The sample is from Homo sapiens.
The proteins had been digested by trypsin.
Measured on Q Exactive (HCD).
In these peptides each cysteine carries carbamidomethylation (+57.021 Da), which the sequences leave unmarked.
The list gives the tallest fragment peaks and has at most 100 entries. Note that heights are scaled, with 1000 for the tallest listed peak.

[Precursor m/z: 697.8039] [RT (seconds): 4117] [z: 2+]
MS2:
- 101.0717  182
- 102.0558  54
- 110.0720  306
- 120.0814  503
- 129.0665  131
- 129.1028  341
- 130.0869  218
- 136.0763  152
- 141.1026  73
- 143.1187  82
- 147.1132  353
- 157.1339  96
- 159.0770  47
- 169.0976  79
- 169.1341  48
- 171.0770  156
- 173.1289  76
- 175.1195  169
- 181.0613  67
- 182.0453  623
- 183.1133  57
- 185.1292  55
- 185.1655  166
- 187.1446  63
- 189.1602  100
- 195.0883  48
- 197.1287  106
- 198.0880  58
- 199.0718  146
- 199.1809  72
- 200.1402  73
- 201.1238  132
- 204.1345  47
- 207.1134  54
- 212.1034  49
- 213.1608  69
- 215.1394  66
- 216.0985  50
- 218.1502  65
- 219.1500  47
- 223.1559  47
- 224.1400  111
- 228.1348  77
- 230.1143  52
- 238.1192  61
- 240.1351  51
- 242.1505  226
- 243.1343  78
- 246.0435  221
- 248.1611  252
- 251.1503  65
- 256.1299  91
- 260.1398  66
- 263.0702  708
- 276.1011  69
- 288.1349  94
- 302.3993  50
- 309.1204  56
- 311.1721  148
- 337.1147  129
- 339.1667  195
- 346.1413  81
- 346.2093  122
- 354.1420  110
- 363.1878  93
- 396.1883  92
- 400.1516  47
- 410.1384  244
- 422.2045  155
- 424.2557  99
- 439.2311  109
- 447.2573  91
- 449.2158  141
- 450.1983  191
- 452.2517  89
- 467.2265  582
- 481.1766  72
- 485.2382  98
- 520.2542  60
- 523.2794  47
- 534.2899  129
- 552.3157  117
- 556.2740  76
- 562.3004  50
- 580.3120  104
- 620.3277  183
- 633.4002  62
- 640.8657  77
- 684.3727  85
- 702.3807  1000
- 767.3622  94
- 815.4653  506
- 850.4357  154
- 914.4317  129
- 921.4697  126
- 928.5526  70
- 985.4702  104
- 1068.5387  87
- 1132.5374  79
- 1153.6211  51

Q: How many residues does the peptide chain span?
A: 12 residues in total.

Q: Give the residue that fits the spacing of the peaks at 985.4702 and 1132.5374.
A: It works out to 147.0672, which fits phenylalanine (F) (residue mass 147.0684).

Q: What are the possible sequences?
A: DM(+15.99)FAFM(+15.99)GSLDTK 99%

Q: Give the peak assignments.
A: 120.0814 = immonium F | 129.1028 = y1-18 | 130.0869 = y1-17 | 147.1132 = y1 | 199.0718 = b2-64 | 248.1611 = y2 | 263.0702 = b2 | 346.1413 = b3-64 | 363.1878 = y3 | 410.1384 = b3 | 481.1766 = b4 | 620.3277 = y6 | 767.3622 = y7 | 850.4357 = y8-64 | 914.4317 = y8 | 921.4697 = y9-64 | 985.4702 = y9 | 1068.5387 = y10-64 | 1132.5374 = y10

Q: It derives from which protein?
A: BRISC and BRCA1-A complex member 1 (BABAM1, Q9NWV8), residues 263 to 274.